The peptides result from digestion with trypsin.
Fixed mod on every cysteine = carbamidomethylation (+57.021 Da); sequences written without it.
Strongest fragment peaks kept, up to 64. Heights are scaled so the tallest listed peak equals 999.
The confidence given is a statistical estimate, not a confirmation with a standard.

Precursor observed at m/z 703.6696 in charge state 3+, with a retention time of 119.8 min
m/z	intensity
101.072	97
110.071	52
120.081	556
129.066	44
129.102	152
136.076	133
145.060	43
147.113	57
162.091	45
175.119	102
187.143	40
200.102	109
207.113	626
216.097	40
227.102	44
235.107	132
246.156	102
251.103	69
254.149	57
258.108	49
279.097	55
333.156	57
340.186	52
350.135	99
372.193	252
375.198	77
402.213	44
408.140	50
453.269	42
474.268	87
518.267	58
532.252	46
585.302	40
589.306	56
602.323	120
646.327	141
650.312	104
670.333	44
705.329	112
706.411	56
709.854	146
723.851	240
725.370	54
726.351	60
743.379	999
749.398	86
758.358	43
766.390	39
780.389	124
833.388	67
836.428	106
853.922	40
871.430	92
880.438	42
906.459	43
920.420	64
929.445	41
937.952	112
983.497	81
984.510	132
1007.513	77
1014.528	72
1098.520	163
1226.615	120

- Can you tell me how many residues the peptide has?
  A total of 17 residues.

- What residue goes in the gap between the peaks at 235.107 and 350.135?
  Subtraction gives 115.028, which matches the residue mass of aspartate (D) (115.027).

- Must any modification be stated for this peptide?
  Negative.

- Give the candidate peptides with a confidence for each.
  SFDYEQIKDFSFQVEAR, probability 99%

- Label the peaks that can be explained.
  101.072 [immonium Q], 120.081 [immonium F], 136.076 [immonium Y], 175.119 [y(1)], 207.113 [a(2)], 235.107 [b(2)], 246.156 [y(2)], 251.103 [int. DY-CO], 258.108 [int. EQ], 279.097 [int. DY], 350.135 [b(3)], 375.198 [y(3)], 408.140 [int. DYE], 474.268 [y(4)], 585.302 [y(5)-NH3], 602.323 [y(5)], 749.398 [y(6)], 836.428 [y(7)], 871.430 [y(14)-H2O++], 880.438 [y(14)++], 929.445 [y(15)-NH3++], 937.952 [y(15)++], 983.497 [y(8)], 1098.520 [y(9)], 1226.615 [y(10)]

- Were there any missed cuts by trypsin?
  1 missed: after K8.